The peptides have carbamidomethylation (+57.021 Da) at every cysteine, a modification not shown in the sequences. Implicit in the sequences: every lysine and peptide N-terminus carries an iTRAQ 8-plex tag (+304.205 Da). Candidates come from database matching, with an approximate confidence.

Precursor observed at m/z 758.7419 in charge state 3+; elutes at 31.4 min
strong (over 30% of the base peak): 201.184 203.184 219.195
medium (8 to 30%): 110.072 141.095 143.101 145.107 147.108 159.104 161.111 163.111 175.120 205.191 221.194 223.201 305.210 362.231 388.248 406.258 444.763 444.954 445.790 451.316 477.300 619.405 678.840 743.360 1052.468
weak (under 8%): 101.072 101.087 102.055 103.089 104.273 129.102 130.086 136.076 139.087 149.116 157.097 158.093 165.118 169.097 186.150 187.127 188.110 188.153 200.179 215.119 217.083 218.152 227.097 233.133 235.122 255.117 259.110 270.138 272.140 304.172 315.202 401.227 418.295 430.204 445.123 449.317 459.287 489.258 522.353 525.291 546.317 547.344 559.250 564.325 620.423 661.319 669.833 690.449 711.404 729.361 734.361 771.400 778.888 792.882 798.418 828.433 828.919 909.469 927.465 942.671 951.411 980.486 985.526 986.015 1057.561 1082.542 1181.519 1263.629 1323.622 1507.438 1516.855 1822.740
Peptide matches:
  TASFSESRADEVAPAK [99%]
Mods: only the fixed ones
Elemental formula: C84[13C]14H160N26[15N]2O33
Bonds covered: 12 of 15
Observed mass: 2273.204 Da
Stretches of unproven order: S7-D10
What each peak is: 451.316: y1; 522.353: y2; 619.405: y3; 690.449: y4; 406.258: b1; 477.300: b2; 564.325: b3; 711.404: b4; 798.418: b5; 927.465: b6; 678.840: b10++; 743.360: b11++; 792.882: b12++; 828.433: b13++; 459.287: b2-H2O; 546.317: b3-H2O; 909.469: b6-H2O; 669.833: b10-H2O++; 734.361: b11-H2O++; 449.317: a2; 102.055: E immonium; 305.210: intact tag

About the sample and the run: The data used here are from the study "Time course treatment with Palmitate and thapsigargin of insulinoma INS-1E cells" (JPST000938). Source species: Rattus rattus. Experimental condition: material: INS-1E insulinoma cells; strain: INS-1E. Proteolysis: trypsin. Instrument: LTQ Orbitrap Velos; fragmentation: HCD.